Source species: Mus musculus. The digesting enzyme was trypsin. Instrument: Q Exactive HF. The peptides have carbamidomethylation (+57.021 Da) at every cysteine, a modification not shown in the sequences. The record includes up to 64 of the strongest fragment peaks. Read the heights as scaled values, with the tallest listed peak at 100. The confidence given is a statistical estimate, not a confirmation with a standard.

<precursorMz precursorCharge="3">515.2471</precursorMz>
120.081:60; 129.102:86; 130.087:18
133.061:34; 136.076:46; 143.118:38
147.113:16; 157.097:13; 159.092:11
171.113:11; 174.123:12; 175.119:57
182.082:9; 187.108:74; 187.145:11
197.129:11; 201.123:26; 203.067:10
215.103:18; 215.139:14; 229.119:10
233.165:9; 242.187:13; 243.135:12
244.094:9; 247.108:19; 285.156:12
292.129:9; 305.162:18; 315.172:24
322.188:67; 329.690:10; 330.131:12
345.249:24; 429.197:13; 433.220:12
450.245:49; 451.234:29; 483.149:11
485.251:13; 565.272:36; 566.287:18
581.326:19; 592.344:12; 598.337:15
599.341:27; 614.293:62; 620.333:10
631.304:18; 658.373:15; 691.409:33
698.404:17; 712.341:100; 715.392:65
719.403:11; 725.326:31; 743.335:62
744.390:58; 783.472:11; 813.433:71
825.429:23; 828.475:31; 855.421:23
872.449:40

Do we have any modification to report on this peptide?
No modification to report.

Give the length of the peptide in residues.
Number of residues: 13.

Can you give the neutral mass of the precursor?
1542.719 Da, found by subtracting 1.00728 from the m/z and multiplying the difference by 3.

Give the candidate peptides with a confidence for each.
TTGLEEGIEYEFR
Estimated confidence: 0.99
Other contenders: none close

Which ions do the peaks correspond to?
175.119 (y(1)+); 322.188 (y(2)+); 451.234 (y(3)+); 614.293 (y(4)+); 743.335 (y(5)+); 631.304 (b(6)+); 305.162 (y(2)-NH3+); 433.220 (y(3)-H2O+); 725.326 (y(5)-H2O+); 429.197 (internal GLEE); 120.081 (imm F); 136.076 (imm Y)

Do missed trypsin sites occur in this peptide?
No.

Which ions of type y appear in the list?
y1, y2, y3, y4 and y5.

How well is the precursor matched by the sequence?
Referenced to the computed m/z of 515.2473, the error is -0.5 ppm.